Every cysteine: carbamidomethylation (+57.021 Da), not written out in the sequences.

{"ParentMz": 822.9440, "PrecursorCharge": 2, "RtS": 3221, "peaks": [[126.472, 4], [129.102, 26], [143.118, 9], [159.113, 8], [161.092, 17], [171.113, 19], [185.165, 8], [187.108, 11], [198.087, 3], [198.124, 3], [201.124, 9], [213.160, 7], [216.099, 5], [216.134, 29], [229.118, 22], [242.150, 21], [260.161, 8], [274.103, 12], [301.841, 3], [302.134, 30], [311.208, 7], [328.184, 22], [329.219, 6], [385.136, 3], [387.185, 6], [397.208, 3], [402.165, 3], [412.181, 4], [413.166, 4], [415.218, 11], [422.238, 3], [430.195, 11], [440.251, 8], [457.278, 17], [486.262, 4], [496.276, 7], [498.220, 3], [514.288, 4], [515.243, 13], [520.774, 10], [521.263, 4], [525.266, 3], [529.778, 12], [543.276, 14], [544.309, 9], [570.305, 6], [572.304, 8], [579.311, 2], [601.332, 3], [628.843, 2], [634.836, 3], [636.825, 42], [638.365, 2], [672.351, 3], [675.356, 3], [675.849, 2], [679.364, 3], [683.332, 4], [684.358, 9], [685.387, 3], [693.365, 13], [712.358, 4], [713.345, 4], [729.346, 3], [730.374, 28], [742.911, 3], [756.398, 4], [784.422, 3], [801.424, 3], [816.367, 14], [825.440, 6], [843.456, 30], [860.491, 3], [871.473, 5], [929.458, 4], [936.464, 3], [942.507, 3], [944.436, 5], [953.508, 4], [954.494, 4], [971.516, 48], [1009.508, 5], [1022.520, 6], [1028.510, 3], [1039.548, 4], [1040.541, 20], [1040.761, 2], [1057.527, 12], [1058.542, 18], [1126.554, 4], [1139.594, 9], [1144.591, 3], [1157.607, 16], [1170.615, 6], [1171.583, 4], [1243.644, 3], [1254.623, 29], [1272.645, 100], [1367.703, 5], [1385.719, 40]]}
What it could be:
1. SKLQSGELQSVDLVAA 99%
PTMs: none | Theoretical neutral mass: 1643.8730 Da | Explained intensity: 78% | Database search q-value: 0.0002 | Source protein: Amidase domain-containing protein (SMACR_07005, A0A8S8ZT19) | Order taken from the database: S1-K2
Explained peaks:
| m/z | ion |
|---|---|
| 143.118 | internal VA-CO |
| 159.113 | internal SV-CO |
| 161.092 | y2 |
| 171.113 | internal VA |
| 185.165 | internal LV-CO |
| 187.108 | internal SV |
| 198.087 | internal QS-H2O |
| 198.124 | b2-H2O |
| 201.124 | internal DL-CO |
| 213.160 | internal LV |
| 216.099 | internal QS |
| 216.134 | b2 |
| 229.118 | internal DL |
| 242.150 | y3-H2O |
| 260.161 | y3 |
| 274.103 | internal SGE |
| 302.134 | internal SVD |
| 311.208 | b3-H2O |
| 328.184 | internal VDL |
| 329.219 | b3 |
| 387.185 | internal SGEL |
| 402.165 | internal QSGE |
| 415.218 | internal SVDL |
| 422.238 | b8^2 |
| 430.195 | internal QSVD |
| 440.251 | b4-NH3 |
| 457.278 | b4 |
| 486.262 | b9^2 |
| 520.774 | b10-H2O^2 |
| 521.263 | b10-NH3^2 |
| 529.778 | b10^2 |
| 544.309 | b5 |
| 570.305 | b11-H2O^2 |
| 579.311 | b11^2 |
| 601.332 | b6 |
| 636.825 | b12^2 |
| 684.358 | b13-H2O^2 |
| 693.365 | b13^2 |
| 712.358 | b7-H2O |
| 713.345 | b7-NH3 |
| 730.374 | b7 |
| 784.422 | y8-H2O |
| 825.440 | b8-H2O |
| 843.456 | b8 |
| 953.508 | b9-H2O |
| 954.494 | b9-NH3 |
| 971.516 | b9 |
| 1040.541 | b10-H2O |
| 1058.542 | b10 |
| 1139.594 | b11-H2O |
| 1157.607 | b11 |
| 1171.583 | y12-NH3 |
| 1254.623 | b12-H2O |
| 1272.645 | b12 |
| 1367.703 | b13-H2O |
| 1385.719 | b13 |

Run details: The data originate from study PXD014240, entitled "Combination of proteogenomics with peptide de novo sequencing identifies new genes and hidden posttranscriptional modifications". Species of origin: Sordaria macrospora. Cleavage enzyme: trypsin.